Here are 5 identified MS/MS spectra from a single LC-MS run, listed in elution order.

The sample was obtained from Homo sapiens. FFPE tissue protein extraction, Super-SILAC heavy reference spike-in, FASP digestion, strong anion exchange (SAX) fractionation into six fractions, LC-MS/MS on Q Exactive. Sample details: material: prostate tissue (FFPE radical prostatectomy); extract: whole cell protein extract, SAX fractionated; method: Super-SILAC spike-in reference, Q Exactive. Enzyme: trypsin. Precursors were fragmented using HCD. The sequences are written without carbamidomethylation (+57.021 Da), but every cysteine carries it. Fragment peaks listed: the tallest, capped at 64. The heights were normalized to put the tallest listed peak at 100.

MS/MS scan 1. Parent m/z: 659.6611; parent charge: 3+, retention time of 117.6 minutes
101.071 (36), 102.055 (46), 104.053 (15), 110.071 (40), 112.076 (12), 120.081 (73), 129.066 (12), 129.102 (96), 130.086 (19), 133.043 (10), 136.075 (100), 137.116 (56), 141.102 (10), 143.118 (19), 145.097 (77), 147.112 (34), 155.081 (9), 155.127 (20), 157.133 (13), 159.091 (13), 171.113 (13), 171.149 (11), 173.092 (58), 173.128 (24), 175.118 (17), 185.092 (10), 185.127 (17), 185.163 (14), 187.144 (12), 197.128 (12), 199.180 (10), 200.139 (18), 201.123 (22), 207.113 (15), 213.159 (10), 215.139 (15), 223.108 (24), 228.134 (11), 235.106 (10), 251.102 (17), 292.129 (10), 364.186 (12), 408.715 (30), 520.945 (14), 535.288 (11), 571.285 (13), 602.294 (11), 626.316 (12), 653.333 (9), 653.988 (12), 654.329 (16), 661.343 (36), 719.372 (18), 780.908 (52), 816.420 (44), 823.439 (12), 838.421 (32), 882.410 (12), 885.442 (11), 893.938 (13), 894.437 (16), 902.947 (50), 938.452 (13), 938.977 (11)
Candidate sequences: {"TAEN(deam)FRALSTGEKGFGYK": 0.90}
Neutral mass: 1975.961 Da
Order not shown by the fragments: F5-T10, G11-K13, G14-Y17
Fragment annotation: immonium E at 102.055; immonium F at 120.081; y1-H2O at 129.102; y1-NH3 at 130.086; immonium Y at 136.075; a2 at 145.097; y1 at 147.112; b2-H2O at 155.081; b2 at 173.092; y5 at 571.285; y16³⁺ at 602.294; precursor-NH3³⁺ at 653.988; precursor-NH3³⁺ M+1 at 654.329; y14²⁺ at 780.908; y15²⁺ at 838.421; y8 at 885.442; y16-H2O²⁺ at 893.938; y16-NH3²⁺ at 894.437; y16²⁺ at 902.947; y17²⁺ at 938.452
Likely co-fragmented peptide: SYLMTNYESAPPSPQYK (3+, m/z 659.31): b2 at 251.102; b3 at 364.186; y4 at 535.288; y6 at 719.372; y7 at 816.420

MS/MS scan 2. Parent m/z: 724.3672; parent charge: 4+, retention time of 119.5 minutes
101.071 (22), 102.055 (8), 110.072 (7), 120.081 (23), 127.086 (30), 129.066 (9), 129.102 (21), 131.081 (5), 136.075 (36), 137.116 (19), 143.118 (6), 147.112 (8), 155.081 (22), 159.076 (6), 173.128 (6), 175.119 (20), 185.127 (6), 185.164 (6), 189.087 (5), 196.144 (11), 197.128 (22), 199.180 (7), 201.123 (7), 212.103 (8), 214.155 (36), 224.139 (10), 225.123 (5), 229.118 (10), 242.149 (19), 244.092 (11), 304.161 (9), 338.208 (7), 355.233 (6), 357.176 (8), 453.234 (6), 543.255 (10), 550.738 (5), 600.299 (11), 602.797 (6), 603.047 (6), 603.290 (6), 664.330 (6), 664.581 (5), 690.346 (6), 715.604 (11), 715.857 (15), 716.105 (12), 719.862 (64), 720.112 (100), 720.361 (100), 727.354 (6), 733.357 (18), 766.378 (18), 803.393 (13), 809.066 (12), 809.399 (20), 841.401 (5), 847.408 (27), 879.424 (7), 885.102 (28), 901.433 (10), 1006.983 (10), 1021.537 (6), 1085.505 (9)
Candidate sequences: {"QLLDQVEQIQKEQDYQRYREER": 0.90}
Neutral mass: 2893.440 Da
Order not shown by the fragments: Q1-L2, Q8-D14, Y15-E20
Fragment annotation: a1 at 101.071; immonium E at 102.055; immonium Y at 136.075; y1 at 175.119; LD-CO internal at 201.123; a2 at 214.155; b2-H2O at 224.139; b2-NH3 at 225.123; LD internal at 229.118; b2 at 242.149; DQ internal at 244.092; y2 at 304.161; b3-NH3 at 338.208; b3 at 355.233; LDQ internal at 357.176; b4-NH3 at 453.234; y8²⁺ at 600.299; y15³⁺ at 690.346; precursor-H2O⁴⁺ at 719.862; precursor-NH3⁴⁺ at 720.112; precursor-NH3⁴⁺ M+1 at 720.361; y16³⁺ at 733.357; y17³⁺ at 766.378; y18³⁺ at 809.066; b7-NH3 at 809.399; y12-H2O²⁺ at 841.401; y19³⁺ at 847.408; y20³⁺ at 885.102

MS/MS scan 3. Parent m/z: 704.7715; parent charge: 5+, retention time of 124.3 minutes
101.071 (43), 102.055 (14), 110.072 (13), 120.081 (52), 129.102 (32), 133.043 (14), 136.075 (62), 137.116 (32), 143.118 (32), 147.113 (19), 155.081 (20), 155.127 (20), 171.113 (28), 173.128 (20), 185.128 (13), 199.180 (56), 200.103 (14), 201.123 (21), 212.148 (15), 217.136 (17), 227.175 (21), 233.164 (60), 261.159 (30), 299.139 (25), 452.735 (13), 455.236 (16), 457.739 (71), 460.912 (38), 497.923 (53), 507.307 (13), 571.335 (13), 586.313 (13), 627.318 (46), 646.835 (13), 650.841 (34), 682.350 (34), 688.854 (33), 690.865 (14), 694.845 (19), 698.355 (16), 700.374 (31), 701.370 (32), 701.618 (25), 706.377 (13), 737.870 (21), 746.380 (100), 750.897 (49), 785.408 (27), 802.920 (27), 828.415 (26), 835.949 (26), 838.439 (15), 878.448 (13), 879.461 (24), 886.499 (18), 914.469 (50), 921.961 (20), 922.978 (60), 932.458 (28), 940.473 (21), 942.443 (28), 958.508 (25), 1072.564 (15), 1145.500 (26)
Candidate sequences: {"KNHEEEVKGLQAQIASSGLTVEVDAPKSQDLAK": 0.90}
Neutral mass: 3518.821 Da
Order not shown by the fragments: K1-Q11, G18-L19, D24-A25, P26-A32
Fragment annotation: immonium Q at 101.071; immonium E at 102.055; immonium H at 110.072; y1-H2O at 129.102; y1 at 147.113; y2-NH3 at 201.123; b12³⁺ at 455.236; b13³⁺ at 497.923; y11²⁺ at 586.313; b11²⁺ at 646.835; y12²⁺ at 650.841; b12²⁺ at 682.350; y13²⁺ at 700.374; precursor-NH3⁵⁺ at 701.370; b13-NH3²⁺ at 737.870; b13²⁺ at 746.380; y14²⁺ at 750.897; b14²⁺ at 802.920; y16²⁺ at 835.949; b15²⁺ at 838.439; y17²⁺ at 879.461; y8 at 886.499; y18-NH3²⁺ at 914.469; y18²⁺ at 922.978; y19²⁺ at 958.508; y10 at 1072.564

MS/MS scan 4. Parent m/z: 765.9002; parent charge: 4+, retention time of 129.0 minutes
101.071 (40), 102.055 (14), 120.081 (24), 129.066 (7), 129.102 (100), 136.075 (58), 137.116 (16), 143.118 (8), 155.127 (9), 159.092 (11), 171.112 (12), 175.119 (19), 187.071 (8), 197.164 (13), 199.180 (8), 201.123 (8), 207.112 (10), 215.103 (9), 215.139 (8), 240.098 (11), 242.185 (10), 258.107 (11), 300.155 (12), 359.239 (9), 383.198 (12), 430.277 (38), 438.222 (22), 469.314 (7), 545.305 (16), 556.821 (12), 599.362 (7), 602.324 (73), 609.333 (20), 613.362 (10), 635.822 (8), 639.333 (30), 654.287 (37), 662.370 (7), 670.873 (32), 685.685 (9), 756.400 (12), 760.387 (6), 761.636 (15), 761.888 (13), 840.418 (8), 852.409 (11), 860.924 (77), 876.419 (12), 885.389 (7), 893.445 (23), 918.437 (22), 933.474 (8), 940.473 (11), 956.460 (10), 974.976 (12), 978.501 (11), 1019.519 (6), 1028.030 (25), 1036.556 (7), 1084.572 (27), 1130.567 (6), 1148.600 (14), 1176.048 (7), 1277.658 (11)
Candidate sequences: {"KILNKIESGELDPERMGSGIQYGDAALR": 0.99}
Neutral mass: 3059.572 Da
Order not shown by the fragments: K1-I2, L3-N4, K5-I6, E7-E10, P13-G19, A26-L27
Fragment annotation: immonium Q at 101.071; immonium E at 102.055; immonium Y at 136.075; GI-CO internal at 143.118; GI internal at 171.112; y1 at 175.119; GE internal at 187.071; b2 at 242.185; DAA internal at 258.107; GEL internal at 300.155; y3 at 359.239; y7²⁺ at 383.198; y4 at 430.277; y8-H2O²⁺ at 438.222; b4 at 469.314; y5 at 545.305; b10²⁺ at 556.821; y6 at 602.324; b11²⁺ at 613.362; b12²⁺ at 670.873; b19³⁺ at 685.685; precursor-NH3⁴⁺ at 761.636; precursor-NH3⁴⁺ M+1 at 761.888; y16-NH3²⁺ at 852.409; y16²⁺ at 860.924; y8-NH3 at 876.419; y8 at 893.445; y17²⁺ at 918.437; y26³⁺ at 940.473; y18²⁺ at 974.976; b19-NH3²⁺ at 1019.519; b19²⁺ at 1028.030; b20²⁺ at 1084.572; b21²⁺ at 1148.600; y22²⁺ at 1176.048

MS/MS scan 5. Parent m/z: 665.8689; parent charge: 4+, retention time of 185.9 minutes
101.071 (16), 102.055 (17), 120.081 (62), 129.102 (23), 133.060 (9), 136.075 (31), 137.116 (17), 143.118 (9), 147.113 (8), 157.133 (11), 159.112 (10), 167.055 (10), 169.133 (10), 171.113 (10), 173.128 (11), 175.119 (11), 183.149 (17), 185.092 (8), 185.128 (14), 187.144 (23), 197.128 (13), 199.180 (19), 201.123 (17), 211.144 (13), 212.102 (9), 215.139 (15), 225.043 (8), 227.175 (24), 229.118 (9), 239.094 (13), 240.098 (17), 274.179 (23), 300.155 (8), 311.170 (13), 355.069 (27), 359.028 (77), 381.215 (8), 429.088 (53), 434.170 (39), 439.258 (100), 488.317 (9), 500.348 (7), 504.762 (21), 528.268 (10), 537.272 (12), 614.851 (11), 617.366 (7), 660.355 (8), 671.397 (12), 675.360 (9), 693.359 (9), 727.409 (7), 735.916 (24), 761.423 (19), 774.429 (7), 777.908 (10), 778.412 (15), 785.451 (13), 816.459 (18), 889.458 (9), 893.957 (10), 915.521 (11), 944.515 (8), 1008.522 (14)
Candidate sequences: {"NYRQLVDTTVELANKVGAAEIISR": 0.99}
Neutral mass: 2659.446 Da
Order not shown by the fragments: N1-L5, A13-K15, G17-A19, I21-S23
Fragment annotation: immonium Q at 101.071; immonium E at 102.055; immonium Y at 136.075; y1 at 175.119; y4 at 488.317; b9-H2O²⁺ at 537.272; y12²⁺ at 614.851; y5 at 617.366; y13²⁺ at 671.397; b5 at 675.360; y14-NH3²⁺ at 727.409; y14²⁺ at 735.916; b6 at 774.429; y15²⁺ at 785.451; y8 at 816.459; b7 at 889.458; y9 at 915.521